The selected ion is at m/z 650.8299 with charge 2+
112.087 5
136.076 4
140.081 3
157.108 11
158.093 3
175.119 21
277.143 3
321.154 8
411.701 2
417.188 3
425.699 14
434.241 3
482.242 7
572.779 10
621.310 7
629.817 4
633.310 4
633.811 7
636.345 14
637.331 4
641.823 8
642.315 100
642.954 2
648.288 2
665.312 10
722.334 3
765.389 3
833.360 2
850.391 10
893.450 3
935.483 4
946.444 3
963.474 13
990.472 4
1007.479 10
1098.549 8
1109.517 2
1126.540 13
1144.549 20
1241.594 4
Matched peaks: 175.119 -> y1, 636.345 -> y5, 765.389 -> y6, 893.450 -> y7, 1144.549 -> y9, 572.779 -> y9++, 665.312 -> b5, 722.334 -> b6, 850.391 -> b7, 425.699 -> b7++, 963.474 -> b8, 482.242 -> b8++, 1126.540 -> b9, 157.108 -> y1-H2O, 158.093 -> y1-NH3, 321.154 -> y2-NH3, 434.241 -> y3-NH3, 990.472 -> y8-NH3, 277.143 -> b2-NH3, 648.288 -> b5-NH3, 833.360 -> b7-NH3, 417.188 -> b7-NH3++, 946.444 -> b8-NH3, 1109.517 -> b9-NH3, 935.483 -> a8, 1098.549 -> a9, 641.823 -> precursor-H2O++, 642.315 -> precursor-NH3++, 112.087 -> imm R-NH3, 136.076 -> imm Y
Matches:
#1 RHNQEGQLYR, probability 0.99
Molecular formula: C54H85N21O17
Calculated monoisotopic mass: 1299.6432 Da
Mass error: +1.5 ppm
Matched intensity: 87%
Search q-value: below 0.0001
Protein: Hyalurononglucosaminidase (Amuc_0052, B2ULA9)
Location: 544-553
Precursor neutral mass: 1299.645 Da

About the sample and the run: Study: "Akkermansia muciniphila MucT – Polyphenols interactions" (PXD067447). Species: Akkermansia muciniphila ATCC BAA-835. Experimental condition: strain: MucT (ATCC BAA-835); material: cells; medium: basal medium; treatment: vehicle control; time: 12 h. The proteins had been digested by trypsin. Spectra were recorded on Orbitrap Exploris 480 using HCD fragmentation.